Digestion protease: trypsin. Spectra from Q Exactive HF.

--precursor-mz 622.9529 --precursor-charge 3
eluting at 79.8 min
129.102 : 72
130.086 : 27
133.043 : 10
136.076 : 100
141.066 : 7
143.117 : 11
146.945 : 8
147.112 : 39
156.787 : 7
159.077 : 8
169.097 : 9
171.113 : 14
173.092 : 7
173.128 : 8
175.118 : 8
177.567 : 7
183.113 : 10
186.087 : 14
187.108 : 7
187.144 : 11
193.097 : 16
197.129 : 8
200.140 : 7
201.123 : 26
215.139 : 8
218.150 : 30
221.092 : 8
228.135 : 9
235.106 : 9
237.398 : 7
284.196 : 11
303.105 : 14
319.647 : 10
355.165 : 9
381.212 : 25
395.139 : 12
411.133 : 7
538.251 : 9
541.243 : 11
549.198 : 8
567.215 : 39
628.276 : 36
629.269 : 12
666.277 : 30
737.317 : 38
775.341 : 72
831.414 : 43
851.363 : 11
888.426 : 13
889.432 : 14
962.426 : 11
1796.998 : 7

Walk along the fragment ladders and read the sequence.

The 3+ precursor ion, m/z 622.9529, has neutral mass 1865.837 Da.

Beginning at water plus a proton (19.018), read the y ions from the C-terminus:
y1 147.112: +128.094 = K
y2 218.150: +71.038 = A
y3 381.212: +163.062 = Y
y4 541.243: +160.031 = C(+57.02)
y5 628.276: +87.033 = S
y6 775.341: +147.065 = F
y7 888.426: +113.085 = L/I
Delta mass, final y ion to intact peptide (MH+): 978.42 = a stretch that the mass alone does not identify

Start at 1.007 (a proton) and follow the b series from the N-terminus:
b? 567.215: +566.208 = a stretch that the mass alone does not identify
b? 666.277: +99.062 = V
b? 737.317: +71.040 = A
b? 851.363: +114.046 = N

b 851.363 plus y 888.426 differs from the neutral mass plus two protons by 128.06 = Q

Putting the steps together: [566.208 Da]VANQLFSC[+57.0215]YAK. This is not a full sequence. Leu and Ile weigh the same, so both are written L.

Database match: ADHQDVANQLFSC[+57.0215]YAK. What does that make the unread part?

- ADHQD: calculated 566.208, observed 566.208
The whole peptide comes to 1865.837 Da, against 1865.837 measured.

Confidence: almost certain, 99%
Peak identities: y1-H2O = 129.10 | y1-NH3 = 130.09 | immonium C(cam) = 133.04 | immonium Y = 136.08 | internal-VA-CO = 143.12 | y1 = 147.11 | a2 = 159.08 | internal-VA = 171.11 | internal-AN = 186.09 | y2-H2O = 200.14 | y2-NH3 = 201.12 | y2 = 218.15 | internal-FS = 235.11 | y3 = 381.21 | internal-FSC[+57.0215] = 395.14 | internal-SC[+57.0215]Y = 411.13 | y4 = 541.24 | b5 = 567.22 | y5 = 628.28 | b6 = 666.28 | b7 = 737.32 | y6 = 775.34 | b8 = 851.36 | y7 = 888.43 | y7 isotope = 889.43